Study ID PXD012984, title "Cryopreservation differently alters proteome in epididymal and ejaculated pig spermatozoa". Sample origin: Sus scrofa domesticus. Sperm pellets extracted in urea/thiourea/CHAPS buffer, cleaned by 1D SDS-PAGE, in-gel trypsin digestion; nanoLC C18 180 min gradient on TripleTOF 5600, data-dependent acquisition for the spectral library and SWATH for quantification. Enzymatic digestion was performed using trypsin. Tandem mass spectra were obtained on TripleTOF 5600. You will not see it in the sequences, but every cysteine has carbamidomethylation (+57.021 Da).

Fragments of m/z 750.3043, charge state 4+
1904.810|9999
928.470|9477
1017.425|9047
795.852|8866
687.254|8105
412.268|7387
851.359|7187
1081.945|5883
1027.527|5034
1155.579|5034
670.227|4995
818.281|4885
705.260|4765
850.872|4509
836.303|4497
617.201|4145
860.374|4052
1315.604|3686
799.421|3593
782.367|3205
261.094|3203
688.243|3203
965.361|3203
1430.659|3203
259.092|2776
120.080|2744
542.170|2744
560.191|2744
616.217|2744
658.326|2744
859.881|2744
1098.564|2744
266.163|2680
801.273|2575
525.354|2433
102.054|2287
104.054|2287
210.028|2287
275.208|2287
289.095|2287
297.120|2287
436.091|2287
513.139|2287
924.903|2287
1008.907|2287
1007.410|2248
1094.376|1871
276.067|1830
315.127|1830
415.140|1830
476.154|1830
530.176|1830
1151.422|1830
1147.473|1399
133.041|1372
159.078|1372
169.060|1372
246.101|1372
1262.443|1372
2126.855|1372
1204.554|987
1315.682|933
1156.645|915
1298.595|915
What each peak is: {"275.208": "y2 +KK", "412.268": "y3 +H", "525.354": "y4 +I", "799.421": "y6 +NC", "928.470": "y7 +E", "1027.527": "y8 +V", "1098.564": "y9 +A", "1155.579": "y10 +G", "1315.604": "y11 +C", "658.326": "y11++", "1430.659": "y12 +D", "795.852": "y13++ +C", "859.881": "y14++ +Q", "1904.810": "y16 +GE", "1017.425": "y17++ +E", "1081.945": "y18++ +E", "1147.473": "y19++ +M", "159.078": "b2 +TG", "705.260": "b8", "836.303": "b9 +M", "965.361": "b10 +E", "1094.376": "b11 +E", "1151.422": "b12 +G", "1298.595": "y11-NH3", "850.872": "y14-H2O++", "851.359": "y14-NH3++", "1008.907": "y17-NH3++", "616.217": "b7-H2O", "617.201": "b7-NH3", "687.254": "b8-H2O", "688.243": "b8-NH3", "818.281": "b9-H2O", "1262.443": "b13-H2O", "259.092": "internal-EE", "261.094": "internal-ME", "266.163": "internal-HK", "276.067": "internal-CD", "102.054": "imm E", "104.054": "imm M"}
Peptide call: TGSCGNGAMEEGEQCDCGAVENCIHKK [firm]
Modified residues: only the fixed ones
Elemental formula: C114H184N38O47S5
Monoisotopic mass: 2997.1780 Da
Precursor error: +3.4 ppm
Explained intensity: 74%
Backbone bonds with an ion: 18 of 26
Observed mass: 2997.188 Da
Residues the ladder does not order: T1-G2, S3-A8, N22-C23